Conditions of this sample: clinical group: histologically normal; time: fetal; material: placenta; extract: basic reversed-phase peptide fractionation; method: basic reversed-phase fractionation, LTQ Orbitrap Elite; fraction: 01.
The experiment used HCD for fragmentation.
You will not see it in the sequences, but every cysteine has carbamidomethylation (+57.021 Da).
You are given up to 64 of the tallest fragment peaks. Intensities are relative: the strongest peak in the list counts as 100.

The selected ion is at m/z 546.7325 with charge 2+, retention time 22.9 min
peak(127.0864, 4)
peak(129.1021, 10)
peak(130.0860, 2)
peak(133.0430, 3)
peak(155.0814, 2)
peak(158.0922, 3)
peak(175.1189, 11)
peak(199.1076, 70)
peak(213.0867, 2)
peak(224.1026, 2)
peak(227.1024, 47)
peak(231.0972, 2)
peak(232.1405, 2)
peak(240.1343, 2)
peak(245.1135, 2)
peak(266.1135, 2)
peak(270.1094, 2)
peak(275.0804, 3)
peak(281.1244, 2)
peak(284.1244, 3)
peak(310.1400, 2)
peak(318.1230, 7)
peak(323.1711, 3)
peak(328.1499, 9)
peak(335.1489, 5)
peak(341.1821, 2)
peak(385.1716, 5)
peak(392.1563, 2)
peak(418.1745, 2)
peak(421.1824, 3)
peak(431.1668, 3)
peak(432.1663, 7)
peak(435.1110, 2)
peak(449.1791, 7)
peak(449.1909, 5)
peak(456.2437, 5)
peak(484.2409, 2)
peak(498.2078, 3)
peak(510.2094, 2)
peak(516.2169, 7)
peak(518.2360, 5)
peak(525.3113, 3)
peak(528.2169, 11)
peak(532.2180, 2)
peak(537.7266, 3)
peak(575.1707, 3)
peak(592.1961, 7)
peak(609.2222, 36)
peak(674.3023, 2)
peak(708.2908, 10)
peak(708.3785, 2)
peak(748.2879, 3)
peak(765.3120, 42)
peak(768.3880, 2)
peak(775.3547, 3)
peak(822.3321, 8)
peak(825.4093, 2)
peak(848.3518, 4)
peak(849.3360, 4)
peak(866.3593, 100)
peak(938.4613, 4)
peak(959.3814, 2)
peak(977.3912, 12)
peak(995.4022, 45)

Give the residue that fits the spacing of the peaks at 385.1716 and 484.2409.
The gap comes to 99.0693. The residue that fits is valine (V), residue mass 99.0684.

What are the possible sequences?
1) PETGVCNCR 99%

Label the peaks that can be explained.
175.12 (y1), 335.15 (y2), 449.19 (y3), 609.22 (y4), 708.29 (y5), 765.31 (y6), 866.36 (y7), 995.40 (y8), 498.21 (y8^2), 227.10 (b2), 328.15 (b3), 385.17 (b4), 484.24 (b5), 158.09 (y1-NH3), 318.12 (y2-NH3), 432.17 (y3-NH3), 592.20 (y4-NH3), 748.29 (y6-NH3), 848.35 (y7-H2O), 849.34 (y7-NH3), 977.39 (y8-H2O), 310.14 (b3-H2O), 199.11 (a2), 456.24 (a5), 537.73 (precursor-H2O^2), 213.09 (internal ET-H2O), 231.10 (internal ET), 275.08 (internal CN), 418.17 (internal TGVC), 431.17 (internal GVCN), 435.11 (internal CNC), 133.04 (immonium C(cam))

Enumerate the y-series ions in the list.
y1, y2, y3, y4, y5, y6, y7 and y8.

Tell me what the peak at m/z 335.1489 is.
The ion y2 gives the peak at m/z 335.1489; it corresponds to the last 2 residues (CR), charge 1+.

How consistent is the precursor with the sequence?
Theoretical m/z = 546.7317, thus error = +1.5 ppm.

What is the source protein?
Laminin subunit gamma-1 (LAMC1, P11047), residues 735 to 743.